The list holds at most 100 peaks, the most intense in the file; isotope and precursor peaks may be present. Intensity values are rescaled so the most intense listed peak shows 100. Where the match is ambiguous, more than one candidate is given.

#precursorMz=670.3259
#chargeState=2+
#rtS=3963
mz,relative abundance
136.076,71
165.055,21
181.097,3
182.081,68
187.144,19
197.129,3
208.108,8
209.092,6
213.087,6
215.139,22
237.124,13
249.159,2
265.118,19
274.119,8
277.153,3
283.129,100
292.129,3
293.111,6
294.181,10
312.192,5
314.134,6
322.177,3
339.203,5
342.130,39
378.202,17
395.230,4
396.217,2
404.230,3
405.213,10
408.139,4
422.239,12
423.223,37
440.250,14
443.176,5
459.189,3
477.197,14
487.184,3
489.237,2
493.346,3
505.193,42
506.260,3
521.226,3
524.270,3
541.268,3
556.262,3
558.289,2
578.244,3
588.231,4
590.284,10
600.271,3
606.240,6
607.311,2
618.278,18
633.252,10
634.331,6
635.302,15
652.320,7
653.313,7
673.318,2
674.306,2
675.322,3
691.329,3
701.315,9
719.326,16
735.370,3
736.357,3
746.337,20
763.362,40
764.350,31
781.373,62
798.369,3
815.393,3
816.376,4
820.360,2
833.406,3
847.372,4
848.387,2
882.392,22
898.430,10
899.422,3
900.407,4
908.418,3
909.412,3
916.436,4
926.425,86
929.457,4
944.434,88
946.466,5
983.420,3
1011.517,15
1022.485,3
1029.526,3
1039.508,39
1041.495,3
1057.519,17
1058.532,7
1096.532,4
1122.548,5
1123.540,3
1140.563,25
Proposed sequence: QPLTPDEYLTY
Estimated probability: 99%
Modifications: none | Elemental formula: C62H90N12O21 | Monoisotopic mass: 1338.6343 Da | Precursor error: +2.2 ppm | Backbone bonds with an ion: 6 of 10 | Organism: Homo sapiens | Neutral mass: 1338.637 Da
What each peak is: 182.081 y1, 283.129 y2, 396.217 y3, 900.407 y7, 339.203 b3, 440.250 b4, 781.373 b7, 944.434 b8, 1057.519 b9, 265.118 y2-H2O, 378.202 y3-H2O, 541.268 y4-H2O, 882.392 y7-H2O, 208.108 b2-H2O, 209.092 b2-NH3, 322.177 b3-NH3, 422.239 b4-H2O, 423.223 b4-NH3, 635.302 b6-NH3, 763.362 b7-H2O, 764.350 b7-NH3, 926.425 b8-H2O, 1039.508 b9-H2O, 1140.563 b10-H2O, 916.436 a8, 1029.526 a9, 187.144 int(LT-CO), 197.129 int(LT-H2O), 213.087 int(PD), 215.139 int(LT), 249.159 int(YL-CO), 277.153 int(YL), 293.111 int(EY), 294.181 int(PLT-H2O), 312.192 int(PLT), 314.134 int(TPD), 342.130 int(PDE), 408.139 int(DEY), 443.176 int(TPDE), 505.193 int(PDEY), 521.226 int(DEYL), 524.270 int(PLTPD), 618.278 int(PDEYL), 653.313 int(PLTPDE), 719.326 int(PDEYLT), 136.076 Imm-Y

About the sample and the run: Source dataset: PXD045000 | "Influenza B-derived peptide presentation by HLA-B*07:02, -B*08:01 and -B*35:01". The sample was taken from Homo sapiens. Conditions of this sample: strain: C1R.B*35:01; material: B-lymphoblastoid cells; genotype: transfected with HLA-B*35:01; treatment: uninfected; extract: HLA class I peptides immunopurified with W6/32 antibody; fraction: pool 2. No protease digestion was performed before the peptides were measured. Mass spectrometer used: Q Exactive.